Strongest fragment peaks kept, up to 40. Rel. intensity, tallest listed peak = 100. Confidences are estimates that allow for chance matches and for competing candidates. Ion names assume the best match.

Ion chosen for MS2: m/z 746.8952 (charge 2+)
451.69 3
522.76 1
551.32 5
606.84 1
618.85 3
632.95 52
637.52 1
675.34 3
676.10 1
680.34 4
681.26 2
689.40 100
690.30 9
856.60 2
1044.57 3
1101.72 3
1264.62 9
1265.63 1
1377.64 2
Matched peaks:
856.60	b4+
1044.57	b6+
1101.72	b7+
1264.62	b8+
1377.64	b9+
1265.63	b8+ isotope
Match: [+304.2071]-YFLQGMGYIP
How sure: strong
Mods: a TMTpro tag on the N-terminus
Formula: C66[13C]7H106N12[15N]2O17S
Monoisotopic mass: 1491.7757 Da
Explained intensity: 10%
Bond coverage: 5 of 9
Taxon: Mus musculus
Termini: one end was not made by the enzyme
Order taken from the database: Y1-Q4, G5-M6

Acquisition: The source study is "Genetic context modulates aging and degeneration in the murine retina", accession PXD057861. Source organism: Mus musculus. Conditions of this sample: material: retina; mixed conditions: nine mouse strains at 4, 12 and 18 months, both sexes, plus pooled carrier channel. The digestion used trypsin. Instrument: Orbitrap Eclipse (fragmentation by CID). Low-resolution MS/MS; allow 0.5 m/z on fragment masses.